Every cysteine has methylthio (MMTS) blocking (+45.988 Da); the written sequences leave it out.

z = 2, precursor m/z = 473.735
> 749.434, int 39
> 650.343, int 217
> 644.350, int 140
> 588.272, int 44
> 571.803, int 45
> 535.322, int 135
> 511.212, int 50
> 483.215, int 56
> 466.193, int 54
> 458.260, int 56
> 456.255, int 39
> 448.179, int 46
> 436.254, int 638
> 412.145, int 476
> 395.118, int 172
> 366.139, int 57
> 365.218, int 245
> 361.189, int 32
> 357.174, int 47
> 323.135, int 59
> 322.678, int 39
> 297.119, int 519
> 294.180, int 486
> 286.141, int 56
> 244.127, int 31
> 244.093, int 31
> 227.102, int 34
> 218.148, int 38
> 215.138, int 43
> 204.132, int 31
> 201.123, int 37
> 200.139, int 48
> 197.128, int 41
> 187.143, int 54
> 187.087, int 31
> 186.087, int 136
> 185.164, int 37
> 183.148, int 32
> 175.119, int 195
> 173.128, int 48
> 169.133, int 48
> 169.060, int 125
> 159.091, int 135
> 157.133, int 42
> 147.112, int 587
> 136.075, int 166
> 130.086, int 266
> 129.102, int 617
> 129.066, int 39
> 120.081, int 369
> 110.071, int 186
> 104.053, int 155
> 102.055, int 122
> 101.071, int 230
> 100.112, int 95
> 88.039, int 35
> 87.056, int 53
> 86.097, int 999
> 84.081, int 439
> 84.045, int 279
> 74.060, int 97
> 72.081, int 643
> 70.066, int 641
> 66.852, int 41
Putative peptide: (-17.03)-QGQDVAAFK
Posterior probability: 0.99
Chemical formula: C42H63N11O14 | Matched intensity: 62% | Cleavages seen: 7 of 8 | Protein: eIF-2-alpha kinase activator GCN1 (GCN1, P33892) | Protein positions: 2195-2203 | Protein's organism: Saccharomyces cerevisiae | Measured neutral mass: 945.455 Da
What each peak is:
> 749.434, int 39 <unknown>
> 650.343, int 217 <y6+>
> 644.350, int 140 <unknown>
> 588.272, int 44 <unknown>
> 571.803, int 45 <unknown>
> 535.322, int 135 <y5+>
> 511.212, int 50 <b5+>
> 483.215, int 56 <a5+>
> 466.193, int 54 <unknown>
> 458.260, int 56 <unknown>
> 456.255, int 39 <unknown>
> 448.179, int 46 <unknown>
> 436.254, int 638 <y4+>
> 412.145, int 476 <b4+>
> 395.118, int 172 <b4-NH3+>
> 366.139, int 57 <unknown>
> 365.218, int 245 <y3+>
> 361.189, int 32 <unknown>
> 357.174, int 47 <int DVAA>
> 323.135, int 59 <unknown>
> 322.678, int 39 <unknown>
> 297.119, int 519 <b3+>
> 294.180, int 486 <y2+>
> 286.141, int 56 <int DVA>
> 244.127, int 31 <unknown>
> 244.093, int 31 <int QD>
> 227.102, int 34 <unknown>
> 218.148, int 38 <unknown>
> 215.138, int 43 <unknown>
> 204.132, int 31 <unknown>
> 201.123, int 37 <unknown>
> 200.139, int 48 <unknown>
> 197.128, int 41 <unknown>
> 187.143, int 54 <unknown>
> 187.087, int 31 <unknown>
> 186.087, int 136 <int GQ>
> 185.164, int 37 <unknown>
> 183.148, int 32 <unknown>
> 175.119, int 195 <unknown>
> 173.128, int 48 <unknown>
> 169.133, int 48 <unknown>
> 169.060, int 125 <b2+>
> 159.091, int 135 <unknown>
> 157.133, int 42 <unknown>
> 147.112, int 587 <y1+>
> 136.075, int 166 <unknown>
> 130.086, int 266 <y1-NH3+>
> 129.102, int 617 <y1-H2O+>
> 129.066, int 39 <unknown>
> 120.081, int 369 <immonium F>
> 110.071, int 186 <unknown>
> 104.053, int 155 <unknown>
> 102.055, int 122 <unknown>
> 101.071, int 230 <immonium Q>
> 100.112, int 95 <unknown>
> 88.039, int 35 <immonium D>
> 87.056, int 53 <unknown>
> 86.097, int 999 <unknown>
> 84.081, int 439 <immonium K-NH3>
> 84.045, int 279 <a1+>
> 74.060, int 97 <unknown>
> 72.081, int 643 <immonium V>
> 70.066, int 641 <unknown>
> 66.852, int 41 <unknown>

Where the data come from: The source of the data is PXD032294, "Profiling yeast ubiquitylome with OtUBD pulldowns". Sample origin: Saccharomyces cerevisiae. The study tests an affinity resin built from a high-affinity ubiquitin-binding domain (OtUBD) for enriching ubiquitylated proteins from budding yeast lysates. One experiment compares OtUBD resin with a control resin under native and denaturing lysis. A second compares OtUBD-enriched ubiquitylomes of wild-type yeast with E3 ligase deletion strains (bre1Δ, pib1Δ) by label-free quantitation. Sample details: material: whole cell lysate, affinity pulldown eluate; medium: YPD; time: mid-exponential phase. For digestion, trypsin was used. Spectra were acquired on Q Exactive.